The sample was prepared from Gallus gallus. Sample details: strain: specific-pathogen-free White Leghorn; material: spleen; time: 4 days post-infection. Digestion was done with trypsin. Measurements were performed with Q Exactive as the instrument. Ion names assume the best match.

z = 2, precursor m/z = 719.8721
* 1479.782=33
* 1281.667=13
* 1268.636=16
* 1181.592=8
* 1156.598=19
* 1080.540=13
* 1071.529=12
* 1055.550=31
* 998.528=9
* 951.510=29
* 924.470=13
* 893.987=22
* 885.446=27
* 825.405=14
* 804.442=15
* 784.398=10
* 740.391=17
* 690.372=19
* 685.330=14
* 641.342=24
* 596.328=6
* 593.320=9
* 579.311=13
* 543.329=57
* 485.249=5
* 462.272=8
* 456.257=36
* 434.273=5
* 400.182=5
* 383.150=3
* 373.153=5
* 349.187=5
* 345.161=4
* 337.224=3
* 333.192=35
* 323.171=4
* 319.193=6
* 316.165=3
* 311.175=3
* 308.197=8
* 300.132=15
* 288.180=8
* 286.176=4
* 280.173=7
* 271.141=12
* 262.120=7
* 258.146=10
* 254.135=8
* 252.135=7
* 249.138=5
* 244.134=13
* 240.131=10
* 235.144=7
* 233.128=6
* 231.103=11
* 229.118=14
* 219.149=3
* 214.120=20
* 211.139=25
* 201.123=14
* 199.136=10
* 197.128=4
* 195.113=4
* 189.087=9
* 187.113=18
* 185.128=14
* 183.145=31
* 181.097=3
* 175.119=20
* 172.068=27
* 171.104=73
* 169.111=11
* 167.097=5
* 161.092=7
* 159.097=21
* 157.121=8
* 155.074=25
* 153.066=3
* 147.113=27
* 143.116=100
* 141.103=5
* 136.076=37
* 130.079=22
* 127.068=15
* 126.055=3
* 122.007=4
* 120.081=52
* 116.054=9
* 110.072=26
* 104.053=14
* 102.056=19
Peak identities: imm(E) (102.06) | imm(F) (120.08) | a2 (143.12) | y1 (147.11) | b3-H2O (240.13) | b3 (258.15) | y2-NH3 (316.17) | y2 (333.19) | y4 (543.33) | y6 (804.44) | y7 (951.51) | y8 (1080.54) | y9 (1181.59) | y10 (1268.64)
Sequence: GISTEFNFPIWK
Assignment confidence: very strong
PTMs: none | Chemical formula: C70H99N15O18 | Matched intensity: 28% | Cleavages seen: 8 of 11 | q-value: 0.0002 | Protein match: SAMM50 sorting and assembly machinery component (SAMM50, E1C8A2) | Position in protein: 210-221 | Species: Gallus gallus
Likely also present: GNVEVSVMNPGPPIPTPLFVTMHPPSR (4+, m/z 718.37): y1 (175.12) | b3 (271.14) | b4 (400.18) | y4 (456.26) | y5 (593.32) | y7 (825.41) | y8 (924.47) | y13 (1479.78)